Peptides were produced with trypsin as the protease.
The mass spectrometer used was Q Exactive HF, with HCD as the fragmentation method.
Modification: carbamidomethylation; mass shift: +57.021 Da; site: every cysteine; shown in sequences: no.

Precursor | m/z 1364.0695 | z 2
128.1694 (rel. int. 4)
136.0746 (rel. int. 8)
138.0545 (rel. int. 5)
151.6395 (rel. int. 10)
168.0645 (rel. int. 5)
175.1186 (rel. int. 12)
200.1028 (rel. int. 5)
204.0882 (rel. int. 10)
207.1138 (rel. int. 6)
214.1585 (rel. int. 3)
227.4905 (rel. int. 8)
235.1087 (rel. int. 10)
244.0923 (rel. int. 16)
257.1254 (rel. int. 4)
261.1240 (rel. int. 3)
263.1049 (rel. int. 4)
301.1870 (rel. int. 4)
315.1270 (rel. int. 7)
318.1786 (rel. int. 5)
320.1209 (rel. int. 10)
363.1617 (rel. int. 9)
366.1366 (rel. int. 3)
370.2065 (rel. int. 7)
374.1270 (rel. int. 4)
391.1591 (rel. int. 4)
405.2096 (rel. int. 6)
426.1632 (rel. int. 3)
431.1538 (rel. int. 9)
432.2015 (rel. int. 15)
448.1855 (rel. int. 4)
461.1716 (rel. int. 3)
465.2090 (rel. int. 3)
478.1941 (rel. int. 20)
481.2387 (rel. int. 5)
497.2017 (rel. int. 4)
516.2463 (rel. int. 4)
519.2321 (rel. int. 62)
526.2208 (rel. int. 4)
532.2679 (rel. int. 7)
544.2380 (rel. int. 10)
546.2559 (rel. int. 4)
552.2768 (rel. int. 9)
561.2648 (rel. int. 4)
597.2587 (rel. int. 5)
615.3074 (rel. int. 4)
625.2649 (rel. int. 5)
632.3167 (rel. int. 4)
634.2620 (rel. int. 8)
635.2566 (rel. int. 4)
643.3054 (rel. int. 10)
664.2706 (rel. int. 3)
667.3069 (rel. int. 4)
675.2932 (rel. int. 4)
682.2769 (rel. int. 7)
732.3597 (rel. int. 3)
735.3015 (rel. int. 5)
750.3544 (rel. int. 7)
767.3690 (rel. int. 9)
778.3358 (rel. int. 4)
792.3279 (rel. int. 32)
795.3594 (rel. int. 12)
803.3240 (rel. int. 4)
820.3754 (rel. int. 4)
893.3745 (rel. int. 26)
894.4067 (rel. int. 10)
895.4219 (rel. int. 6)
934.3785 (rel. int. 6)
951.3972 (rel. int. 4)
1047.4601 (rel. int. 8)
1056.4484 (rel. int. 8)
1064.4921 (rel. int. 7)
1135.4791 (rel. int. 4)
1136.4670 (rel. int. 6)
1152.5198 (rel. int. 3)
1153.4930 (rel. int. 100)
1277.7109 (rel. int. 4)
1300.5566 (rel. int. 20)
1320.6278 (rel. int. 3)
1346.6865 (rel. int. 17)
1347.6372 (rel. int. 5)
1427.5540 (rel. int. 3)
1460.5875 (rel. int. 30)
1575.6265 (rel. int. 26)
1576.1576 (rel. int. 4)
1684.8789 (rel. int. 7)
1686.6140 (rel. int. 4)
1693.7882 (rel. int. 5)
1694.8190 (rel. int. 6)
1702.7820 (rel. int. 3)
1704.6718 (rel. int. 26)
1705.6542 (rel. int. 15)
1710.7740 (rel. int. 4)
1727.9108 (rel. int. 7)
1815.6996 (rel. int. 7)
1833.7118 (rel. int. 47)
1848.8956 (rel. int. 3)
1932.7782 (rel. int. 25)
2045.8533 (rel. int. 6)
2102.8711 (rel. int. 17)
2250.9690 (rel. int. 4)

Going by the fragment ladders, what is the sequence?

The precursor's neutral mass is 2726.124 Da, given m/z 1364.0695 and charge 2+.

y series | from C-terminus | start H2O + H+ (19.018):
y1 175.1186: +156.1008 = R
y3 432.2015: +257.0829 = a gap consistent with C(+57.02) + P, or E + Q
y4 519.2321: +87.0306 = S
y5 634.2620: +115.0299 = D
y6 735.3015: +101.0395 = T
y7 792.3279: +57.0264 = G
y8 893.3745: +101.0466 = T
y9 1056.4484: +163.0739 = Y
y10 1153.4930: +97.0446 = P
y11 1300.5566: +147.0636 = F
y12 1460.5875: +160.0309 = C(+57.02)
y13 1575.6265: +115.0390 = D
y14 1704.6718: +129.0453 = E
y15 1833.7118: +129.0400 = E
y16 1932.7782: +99.0664 = V
y17 2045.8533: +113.0751 = L/I
y18 2102.8711: +57.0178 = G
From: last y ion; to: whole peptide (MH+); difference: 624.26 = an unassigned stretch

For the b series, read from the N-terminus and start from a proton (1.007):
b2 235.1087: +234.1014 = a gap consistent with A + Y, or F + S, or H + P
b3 363.1617: +128.0530 = Q
b4 478.1941: +115.0324 = D
b5 625.2649: +147.0708 = F
b6 682.2769: +57.0120 = G
b7 795.3594: +113.0825 = L/I
b ion 1152.5198: +357.1604 = an unassigned stretch

Partial sequence: <gap 234.1014>QDFGLVEEDCFPYTGTDS<gap 257.0829>R. Any L could be I.

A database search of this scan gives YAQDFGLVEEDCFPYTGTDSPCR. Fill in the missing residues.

- YA: calculated 234.100, observed 234.1014
- PC(cam): calculated 257.083, observed 257.0829
Its calculated mass is 2726.126 Da, and the precursor gives 2726.124.

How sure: 99%
Peaks accounted for: y1 at 175.1186; y3 at 432.2015; y4 at 519.2321; y5 at 634.2620; y6 at 735.3015; y7 at 792.3279; y8 at 893.3745; y9 at 1056.4484; y10 at 1153.4930; y11 at 1300.5566; y12 at 1460.5875; y13 at 1575.6265; y14 at 1704.6718; y15 at 1833.7118; y16 at 1932.7782; y17 at 2045.8533; y18 at 2102.8711; b2 at 235.1087; b3 at 363.1617; b4 at 478.1941; b5 at 625.2649; b6 at 682.2769; b7 at 795.3594; b10 at 1152.5198; b12 at 1427.5540; y10-17 at 1136.4670; y15-18 at 1815.6996; b4-17 at 461.1716; b6-18 at 664.2706; b7-17 at 778.3358; b10-17 at 1135.4791; a2 at 207.1138; a7 at 767.3690; internal-AQ at 200.1028; internal-QD at 244.0923; internal-PY at 261.1240; internal-AQD at 315.1270; internal-FGL at 318.1786; internal-DFG at 320.1209; internal-QDF at 391.1591; imm Y at 136.0746